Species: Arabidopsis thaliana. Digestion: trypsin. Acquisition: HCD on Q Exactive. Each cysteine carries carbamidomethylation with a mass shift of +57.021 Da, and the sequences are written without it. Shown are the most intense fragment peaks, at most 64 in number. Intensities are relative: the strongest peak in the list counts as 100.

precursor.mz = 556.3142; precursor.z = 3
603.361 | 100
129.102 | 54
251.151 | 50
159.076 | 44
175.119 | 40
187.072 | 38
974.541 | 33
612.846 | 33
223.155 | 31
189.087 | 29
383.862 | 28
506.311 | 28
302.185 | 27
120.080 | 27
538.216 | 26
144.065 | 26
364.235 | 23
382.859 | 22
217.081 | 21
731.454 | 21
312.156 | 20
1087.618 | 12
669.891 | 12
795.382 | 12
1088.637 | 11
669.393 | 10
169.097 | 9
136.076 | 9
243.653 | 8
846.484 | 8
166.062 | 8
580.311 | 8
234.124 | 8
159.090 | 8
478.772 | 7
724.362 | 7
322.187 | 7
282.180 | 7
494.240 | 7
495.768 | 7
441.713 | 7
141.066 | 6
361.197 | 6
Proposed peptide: DTILHIQDKPALFR
Probability: 99%
Calculated mass: 1665.9202 Da | Matched intensity: 62% | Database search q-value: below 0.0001
Assigned peaks:
| m/z | ion |
|---|---|
| 175.119 | y1 |
| 322.187 | y2 |
| 506.311 | y4 |
| 603.361 | y5 |
| 302.185 | y5++ |
| 731.454 | y6 |
| 846.484 | y7 |
| 974.541 | y8 |
| 1087.618 | y9 |
| 612.846 | y10++ |
| 669.393 | y11++ |
| 217.081 | b2 |
| 580.311 | b5 |
| 478.772 | y8-H2O++ |
| 312.156 | b3-H2O |
| 189.087 | a2 |
| 169.097 | PA internal |
| 223.155 | LH-CO internal |
| 251.151 | LH internal |
| 282.180 | PAL internal |
| 364.235 | ILH internal |
| 120.080 | imm. F |
| 669.891 | y11++ iso1 |